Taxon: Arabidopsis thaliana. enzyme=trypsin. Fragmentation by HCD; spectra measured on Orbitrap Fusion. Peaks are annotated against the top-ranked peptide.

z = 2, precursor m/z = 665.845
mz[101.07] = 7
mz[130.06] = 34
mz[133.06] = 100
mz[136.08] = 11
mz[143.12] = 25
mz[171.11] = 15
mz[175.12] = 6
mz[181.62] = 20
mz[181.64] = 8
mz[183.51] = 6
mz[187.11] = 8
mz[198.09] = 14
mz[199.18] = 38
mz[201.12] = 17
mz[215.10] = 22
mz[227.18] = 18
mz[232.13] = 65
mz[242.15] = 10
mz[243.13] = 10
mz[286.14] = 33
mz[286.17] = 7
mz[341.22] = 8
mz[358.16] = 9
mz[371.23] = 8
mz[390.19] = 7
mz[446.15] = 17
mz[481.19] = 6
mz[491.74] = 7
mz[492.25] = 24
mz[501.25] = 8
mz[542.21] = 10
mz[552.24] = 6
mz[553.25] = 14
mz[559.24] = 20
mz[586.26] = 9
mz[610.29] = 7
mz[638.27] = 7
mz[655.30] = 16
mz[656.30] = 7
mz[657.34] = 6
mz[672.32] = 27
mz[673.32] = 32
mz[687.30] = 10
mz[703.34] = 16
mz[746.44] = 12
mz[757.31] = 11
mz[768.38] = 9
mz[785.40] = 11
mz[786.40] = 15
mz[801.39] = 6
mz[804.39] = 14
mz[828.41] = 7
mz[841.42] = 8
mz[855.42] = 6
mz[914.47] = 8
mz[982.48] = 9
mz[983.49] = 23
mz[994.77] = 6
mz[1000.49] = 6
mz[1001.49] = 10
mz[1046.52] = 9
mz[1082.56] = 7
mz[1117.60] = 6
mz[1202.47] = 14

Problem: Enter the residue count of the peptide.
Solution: It has 12 residues.

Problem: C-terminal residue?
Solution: It is asparagine (N).

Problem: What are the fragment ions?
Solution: y_1 +N 133.06, y_2 +V 232.13, b_2 +II 227.18, b_3 +N 341.22, b_6 +SDE 672.32, b_7 +I 785.40, b_9 +QS 1000.49, y_2-NH3 215.10, b_7-NH3 768.38, b_9-H2O 982.48, a_2 199.18, internal DEI 358.16, internal NSDE 446.15, Q immonium 101.07

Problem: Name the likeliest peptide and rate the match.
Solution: IINSDEIQSVVN
Posterior probability: 99%

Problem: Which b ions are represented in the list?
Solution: b2, b3, b6, b7 and b9.

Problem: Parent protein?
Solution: Large ribosomal subunit protein uL4z (RPL4A, Q9SF40), residues 298 to 309; the same sequence is also encoded elsewhere (other genes: 3).

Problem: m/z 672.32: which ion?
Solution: m/z 672.32 is due to b_6, that is, the first 6 residues (IINSDE), charge 1+.

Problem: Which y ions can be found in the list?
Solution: y1 and y2.